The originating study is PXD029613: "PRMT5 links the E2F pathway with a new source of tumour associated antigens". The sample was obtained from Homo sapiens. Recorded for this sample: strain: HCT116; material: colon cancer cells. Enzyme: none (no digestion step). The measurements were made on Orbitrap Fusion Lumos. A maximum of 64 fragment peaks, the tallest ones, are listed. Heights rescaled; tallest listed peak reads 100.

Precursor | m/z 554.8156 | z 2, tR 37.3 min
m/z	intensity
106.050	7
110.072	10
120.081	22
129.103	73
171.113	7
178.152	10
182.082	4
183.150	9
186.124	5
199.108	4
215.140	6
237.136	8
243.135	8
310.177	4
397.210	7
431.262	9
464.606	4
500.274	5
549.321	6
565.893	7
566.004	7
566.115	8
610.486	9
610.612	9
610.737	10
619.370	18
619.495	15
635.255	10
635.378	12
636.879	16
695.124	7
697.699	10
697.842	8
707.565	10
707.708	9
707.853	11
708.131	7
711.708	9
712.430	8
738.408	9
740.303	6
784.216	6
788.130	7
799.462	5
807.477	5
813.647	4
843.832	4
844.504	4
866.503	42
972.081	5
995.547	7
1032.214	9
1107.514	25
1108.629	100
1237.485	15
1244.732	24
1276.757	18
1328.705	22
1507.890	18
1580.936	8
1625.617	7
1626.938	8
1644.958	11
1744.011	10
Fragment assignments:
y1 +Y	182.082
y2 +K	310.177
y3 +S	397.210
y6 +ELV	738.408
y7 +K	866.503
y8 +E	995.547
b2 +LE	243.135
b4 +KE	500.274
b6 +LV	712.430
b7 +S	799.462
a2	215.140
prec	1108.629
Peptide: LEKELVSKY (probable)
PTMs: none; Elemental formula: C51H85N11O16; Share of listed intensity explained: 26%; Taxon: Homo sapiens; Stretches of unproven order: L5-V6